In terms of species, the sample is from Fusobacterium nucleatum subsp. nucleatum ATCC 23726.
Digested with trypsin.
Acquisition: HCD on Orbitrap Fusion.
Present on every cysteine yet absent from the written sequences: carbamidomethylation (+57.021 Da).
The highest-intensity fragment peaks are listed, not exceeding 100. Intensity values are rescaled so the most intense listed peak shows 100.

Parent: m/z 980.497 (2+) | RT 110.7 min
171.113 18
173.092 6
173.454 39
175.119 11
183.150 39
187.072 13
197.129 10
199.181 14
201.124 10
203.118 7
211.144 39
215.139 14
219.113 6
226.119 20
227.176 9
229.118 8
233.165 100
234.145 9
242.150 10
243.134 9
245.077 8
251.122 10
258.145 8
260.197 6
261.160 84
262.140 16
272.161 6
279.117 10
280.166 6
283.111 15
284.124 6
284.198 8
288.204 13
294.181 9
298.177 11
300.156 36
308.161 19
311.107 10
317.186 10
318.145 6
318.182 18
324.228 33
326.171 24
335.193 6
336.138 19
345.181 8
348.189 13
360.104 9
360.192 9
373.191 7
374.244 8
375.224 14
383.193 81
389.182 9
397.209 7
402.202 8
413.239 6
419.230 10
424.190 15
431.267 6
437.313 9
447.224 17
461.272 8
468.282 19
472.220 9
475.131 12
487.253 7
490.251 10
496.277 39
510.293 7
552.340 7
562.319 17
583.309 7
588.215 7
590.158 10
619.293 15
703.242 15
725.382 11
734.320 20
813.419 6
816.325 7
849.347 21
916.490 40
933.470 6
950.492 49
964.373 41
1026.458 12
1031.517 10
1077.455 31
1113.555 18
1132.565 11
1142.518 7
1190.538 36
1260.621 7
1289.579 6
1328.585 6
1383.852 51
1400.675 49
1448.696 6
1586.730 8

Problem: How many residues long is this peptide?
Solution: 17 residues long.

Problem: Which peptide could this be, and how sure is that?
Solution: IFLGEPILIDDDEDLDK [confident, 99%]

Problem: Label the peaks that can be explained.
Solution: 233.165 -> a2; 261.160 -> b2; 262.140 -> y2; 284.124 -> internal GEP; 300.156 -> internal LGE; 318.182 -> internal FLG; 324.228 -> internal PIL; 360.104 -> internal DDE; 374.244 -> b3; 375.224 -> y3; 397.209 -> internal LGEP; 431.267 -> b4; 437.313 -> internal PILI; 447.224 -> internal FLGE; 475.131 -> internal DDDE; 490.251 -> y4; 552.340 -> internal PILID; 619.293 -> y5; 734.320 -> y6; 849.347 -> y7; 964.373 -> y8; 1077.455 -> y9; 1190.538 -> y10; 1400.675 -> y12; 1586.730 -> y14